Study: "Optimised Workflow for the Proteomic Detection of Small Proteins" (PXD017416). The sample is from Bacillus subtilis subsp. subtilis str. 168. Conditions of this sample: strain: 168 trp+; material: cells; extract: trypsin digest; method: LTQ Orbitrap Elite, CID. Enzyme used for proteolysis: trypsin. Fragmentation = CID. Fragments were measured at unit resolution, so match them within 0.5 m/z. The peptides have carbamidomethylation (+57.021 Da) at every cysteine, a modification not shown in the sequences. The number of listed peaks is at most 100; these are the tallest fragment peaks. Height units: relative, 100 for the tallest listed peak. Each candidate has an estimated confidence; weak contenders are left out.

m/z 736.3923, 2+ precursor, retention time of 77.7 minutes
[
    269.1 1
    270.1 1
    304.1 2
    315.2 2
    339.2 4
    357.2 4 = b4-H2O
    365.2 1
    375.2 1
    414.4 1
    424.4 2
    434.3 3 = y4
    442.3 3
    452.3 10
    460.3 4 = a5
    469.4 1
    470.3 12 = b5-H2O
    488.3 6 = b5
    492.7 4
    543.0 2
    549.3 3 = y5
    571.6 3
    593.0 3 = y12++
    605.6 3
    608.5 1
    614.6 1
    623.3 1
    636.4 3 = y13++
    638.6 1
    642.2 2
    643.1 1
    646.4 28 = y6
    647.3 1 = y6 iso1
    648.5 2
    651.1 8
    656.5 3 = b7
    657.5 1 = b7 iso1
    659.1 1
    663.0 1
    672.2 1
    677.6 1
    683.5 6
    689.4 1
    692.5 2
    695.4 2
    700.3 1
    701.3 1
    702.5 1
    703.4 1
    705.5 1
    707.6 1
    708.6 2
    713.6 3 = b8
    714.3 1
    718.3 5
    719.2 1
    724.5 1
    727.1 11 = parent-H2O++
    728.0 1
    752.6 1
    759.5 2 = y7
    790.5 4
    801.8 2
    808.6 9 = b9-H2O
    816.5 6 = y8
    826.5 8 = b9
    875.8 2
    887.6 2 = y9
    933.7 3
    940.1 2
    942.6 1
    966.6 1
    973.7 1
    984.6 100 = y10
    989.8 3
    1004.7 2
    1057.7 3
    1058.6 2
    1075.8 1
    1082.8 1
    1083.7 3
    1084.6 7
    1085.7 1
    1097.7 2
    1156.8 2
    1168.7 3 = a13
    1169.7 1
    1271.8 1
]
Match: SISSLPAGIPDGTTR (99%)
Modified residues: none; Monoisotopic mass: 1470.7678 Da; Cleavages seen: 9 of 14; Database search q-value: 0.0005; Protein's organism: Bacillus subtilis; Observed mass: 1470.770 Da